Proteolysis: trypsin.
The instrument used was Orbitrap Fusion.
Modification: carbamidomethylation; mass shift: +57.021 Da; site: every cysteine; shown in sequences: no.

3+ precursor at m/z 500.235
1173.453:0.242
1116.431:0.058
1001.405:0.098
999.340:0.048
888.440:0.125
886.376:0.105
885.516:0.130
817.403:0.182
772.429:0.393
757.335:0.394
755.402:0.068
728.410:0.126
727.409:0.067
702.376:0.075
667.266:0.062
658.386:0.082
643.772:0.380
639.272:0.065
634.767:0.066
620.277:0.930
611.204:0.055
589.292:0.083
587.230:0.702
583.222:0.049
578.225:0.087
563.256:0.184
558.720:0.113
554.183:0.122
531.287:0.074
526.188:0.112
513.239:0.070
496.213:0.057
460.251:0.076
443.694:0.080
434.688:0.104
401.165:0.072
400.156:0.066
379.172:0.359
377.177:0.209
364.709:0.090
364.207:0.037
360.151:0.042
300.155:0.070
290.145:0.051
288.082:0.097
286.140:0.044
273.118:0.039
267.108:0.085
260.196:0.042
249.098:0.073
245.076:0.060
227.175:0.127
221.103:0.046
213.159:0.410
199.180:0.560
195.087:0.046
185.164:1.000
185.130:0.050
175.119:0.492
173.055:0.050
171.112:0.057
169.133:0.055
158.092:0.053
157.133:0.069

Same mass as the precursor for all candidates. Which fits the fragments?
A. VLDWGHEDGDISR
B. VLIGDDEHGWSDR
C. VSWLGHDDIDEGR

Candidate B. The counts of b and y ions that match are 3 for A, 16 for B and 2 for C.

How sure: 99%
What each peak is:
mz,ion
185.164,a(2)
620.277,y(5)
587.230,y(10)(2+)
199.180,int(LI-CO)
175.119,y(1)
213.159,b(2)
757.335,y(6)
643.772,y(11)(2+)
379.172,y(6)(2+)
1173.453,y(10)
377.177,y(3)
563.256,y(4)
227.175,int(LI)
558.720,y(9)(2+)
886.376,y(7)
434.688,y(7)-H2O(2+)
1001.405,y(8)
288.082,int(GDD)
578.225,y(10)-H2O(2+)
267.108,int(EH)
443.694,y(7)(2+)
249.098,int(EH-H2O)
401.165,int(IGDD)
634.767,y(11)-H2O(2+)
245.076,int(DE)
1116.431,y(9)
171.112,int(IG)
158.092,y(1)-NH3
290.145,y(2)
173.055,int(GD)
195.087,int(HG)
286.140,int(IGD)
360.151,y(3)-NH3
273.118,y(2)-NH3